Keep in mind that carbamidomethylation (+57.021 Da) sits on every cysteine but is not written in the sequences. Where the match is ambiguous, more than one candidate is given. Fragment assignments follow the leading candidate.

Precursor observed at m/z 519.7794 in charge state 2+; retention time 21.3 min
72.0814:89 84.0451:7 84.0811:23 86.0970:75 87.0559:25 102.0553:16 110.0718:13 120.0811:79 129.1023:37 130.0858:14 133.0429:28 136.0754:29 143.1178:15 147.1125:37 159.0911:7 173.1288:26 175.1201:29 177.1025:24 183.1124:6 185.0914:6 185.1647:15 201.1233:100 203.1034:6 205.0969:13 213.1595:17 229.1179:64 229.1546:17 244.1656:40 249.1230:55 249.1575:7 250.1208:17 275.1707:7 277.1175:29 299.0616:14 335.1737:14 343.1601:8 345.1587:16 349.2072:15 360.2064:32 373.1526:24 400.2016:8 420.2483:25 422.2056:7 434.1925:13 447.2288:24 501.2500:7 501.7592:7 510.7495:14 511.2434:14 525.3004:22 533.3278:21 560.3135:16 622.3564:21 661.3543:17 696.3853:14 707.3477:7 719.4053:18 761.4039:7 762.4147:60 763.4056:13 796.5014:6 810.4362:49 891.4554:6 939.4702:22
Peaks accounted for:
147.1125  y1 +K
349.2072  y3 +TT
420.2483  y4 +A
533.3278  y5 +L
696.3853  y6 +Y
810.4362  y7 +N
939.4702  y8 +E
229.1179  b2 +VE
343.1601  b3 +N
129.1023  y1-18
130.0858  y1-17
201.1233  a2
72.0814  immonium V
84.0451  immonium E-18
84.0811  immonium K-17
86.0970  immonium L/I
87.0559  immonium N
102.0553  immonium E
136.0754  immonium Y
Suggested sequence: VENYLATTK, 99%
Chemical formula: C46H75N11O16
Mass error: +4.7 ppm
Organism: Psylliodes chrysocephalus
Observed mass: 1037.544 Da
Order taken from the database: none

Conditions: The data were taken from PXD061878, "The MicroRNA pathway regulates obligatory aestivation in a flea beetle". Sampled organism(s): Psylliodes chrysocephalus. Recorded for this sample: material: whole body, adult females (pool of 4). Digestion of the proteins employed trypsin. Precursors were fragmented using HCD; instrument: Q Exactive.